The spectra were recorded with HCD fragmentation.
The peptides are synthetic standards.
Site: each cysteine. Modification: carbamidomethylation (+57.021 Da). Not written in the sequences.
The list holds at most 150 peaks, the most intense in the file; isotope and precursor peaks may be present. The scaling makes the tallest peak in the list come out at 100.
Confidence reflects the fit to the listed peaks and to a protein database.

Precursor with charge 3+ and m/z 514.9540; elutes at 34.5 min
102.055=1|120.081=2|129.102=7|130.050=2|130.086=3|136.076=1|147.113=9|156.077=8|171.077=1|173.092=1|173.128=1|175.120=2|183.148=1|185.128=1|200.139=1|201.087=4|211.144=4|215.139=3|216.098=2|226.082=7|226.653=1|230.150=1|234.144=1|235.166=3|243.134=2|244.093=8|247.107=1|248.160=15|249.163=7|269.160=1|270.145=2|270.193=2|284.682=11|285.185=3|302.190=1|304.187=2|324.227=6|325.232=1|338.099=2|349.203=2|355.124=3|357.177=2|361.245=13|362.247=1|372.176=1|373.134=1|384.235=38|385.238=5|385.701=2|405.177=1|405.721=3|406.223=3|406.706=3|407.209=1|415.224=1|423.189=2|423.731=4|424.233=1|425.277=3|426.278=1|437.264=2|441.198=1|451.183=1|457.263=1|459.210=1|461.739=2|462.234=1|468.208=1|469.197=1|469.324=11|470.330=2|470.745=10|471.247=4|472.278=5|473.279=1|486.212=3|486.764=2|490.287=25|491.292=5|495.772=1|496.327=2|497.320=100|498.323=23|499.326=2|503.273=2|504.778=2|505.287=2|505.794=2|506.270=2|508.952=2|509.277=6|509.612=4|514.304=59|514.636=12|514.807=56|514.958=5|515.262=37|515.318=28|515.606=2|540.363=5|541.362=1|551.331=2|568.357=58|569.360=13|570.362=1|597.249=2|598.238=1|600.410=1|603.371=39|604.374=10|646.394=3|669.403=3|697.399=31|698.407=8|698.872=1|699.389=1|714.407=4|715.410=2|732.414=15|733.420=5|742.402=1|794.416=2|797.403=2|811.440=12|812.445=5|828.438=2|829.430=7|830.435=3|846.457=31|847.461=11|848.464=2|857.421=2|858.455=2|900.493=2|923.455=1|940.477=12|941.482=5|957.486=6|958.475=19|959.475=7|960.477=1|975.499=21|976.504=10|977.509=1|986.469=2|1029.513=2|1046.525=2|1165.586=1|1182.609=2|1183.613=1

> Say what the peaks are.
ion	m/z
y1 +K	147.113
y2 +T	248.160
y3 +I	361.245
y4 +E	490.287
y5 +L	603.371
y5(2+)	302.190
y6 +E	732.414
y7 +N	846.457
y7(2+)	423.731
y8 +E	975.499
b2 +RI	270.193
b3 +N	384.235
b4 +L	497.320
b5 +A	568.357
b5(2+)	284.682
b6 +E	697.399
b6(2+)	349.203
b7 +N	811.440
b7(2+)	406.223
b8 +E	940.477
b8(2+)	470.745
b10 +LE	1182.609
b12(2+) +IT	698.872
y1-18	129.102
y1-17	130.086
y2-18	230.150
y4-18	472.278
y6-18	714.407
y7-17	829.430
y8-18	957.486
y8-17	958.475
y9-17	1029.513
b5-17	551.331
b7-17	794.416
b8-17	923.455
b8-18(2+)	461.739
b8-17(2+)	462.234
b10-17	1165.586
a4	469.324
a5	540.363
a6	669.403
precursor-18(3+)	508.952
precursor-17(3+)	509.277
precursor(3+)	514.958
AE-28 internal	173.092
LA internal	185.128
AE internal	201.087
IT internal	215.139
EN-28 internal	216.098
EN-18 internal	226.082
EL internal	243.134
EN internal	244.093
ENE-18 internal	355.124
NEL internal	357.177
ELE internal	372.176
ENE internal	373.134
LEIT internal	457.263
imm E	102.055
b5(2+) isotope	285.185
y3 isotope	362.247
b3 isotope	385.238
y7(2+) isotope	424.233
a4 isotope	470.330
b8(2+) isotope	471.247
y4-18 isotope	473.279
y4 isotope	491.292
b4 isotope	498.323
b4 2nd isotope	499.326
precursor-17(3+) isotope	509.612
a5 isotope	541.362
b5 isotope	569.360
b5 2nd isotope	570.362
y5 isotope	604.374
b6 isotope	698.407
y6-18 isotope	715.410
y6 isotope	733.420
b7 isotope	812.445
y7-17 isotope	830.435
y7 isotope	847.461
y7 2nd isotope	848.464
b8 isotope	941.482
y8-17 isotope	959.475
y8-17 2nd isotope	960.477
y8 isotope	976.504
y8 2nd isotope	977.509
b10 isotope	1183.613

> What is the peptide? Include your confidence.
RINLAENELEITK (prob. 99%)

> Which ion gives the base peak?
That peak, m/z 497.320, is b4: the first 4 residues (RINL), charge 1+.

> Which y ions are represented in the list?
y1, y2, y3, y4, y5, y6, y7 and y8.